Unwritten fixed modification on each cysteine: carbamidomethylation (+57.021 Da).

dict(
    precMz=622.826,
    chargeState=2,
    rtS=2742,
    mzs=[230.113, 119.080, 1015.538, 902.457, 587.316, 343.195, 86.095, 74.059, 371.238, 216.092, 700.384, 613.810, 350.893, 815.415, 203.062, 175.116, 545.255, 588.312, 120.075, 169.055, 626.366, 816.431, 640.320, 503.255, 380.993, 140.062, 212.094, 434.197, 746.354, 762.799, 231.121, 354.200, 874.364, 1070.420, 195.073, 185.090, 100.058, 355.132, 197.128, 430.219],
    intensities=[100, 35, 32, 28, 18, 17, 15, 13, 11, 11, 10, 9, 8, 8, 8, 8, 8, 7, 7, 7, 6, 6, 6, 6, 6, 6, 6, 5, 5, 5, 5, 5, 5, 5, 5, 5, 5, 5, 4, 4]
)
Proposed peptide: TQLSDLSEPVR - near certain, 99%
Chemical formula: C52H89N15O20; Calculated monoisotopic mass: 1243.6408 Da; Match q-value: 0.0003; Neutral mass: 1243.637 Da; Residues the ladder does not order: T1-Q2, S7-E8, P9-V10
Labelled peaks:
mz,ion
74.06,a1+
86.10,imm. L/I
175.12,y1+
197.13,PV internal
230.11,b2+
343.20,b3+
371.24,y3+
545.26,b5+
587.32,y5+
640.32,b6-H2O+
815.42,y7+
902.46,y8+
1015.54,y9+

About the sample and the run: Sample: Haloferax mediterranei ATCC 33500. Sample conditions: strain: R-4 (ATCC 33500); material: membrane fraction (detergent micelles); genotype: wild type; treatment: anaerobic with 50 mM nitrate (denitrifying); time: 6 days anaerobic incubation; medium: 20% salt water with 0.5% yeast extract; extract: Triton X-100 solubilised membrane proteins; method: reversed-phase peptide LC, positive ESI QTOF, Auto MS/MS. The protease here was trypsin. MS/MS fragmentation: CID.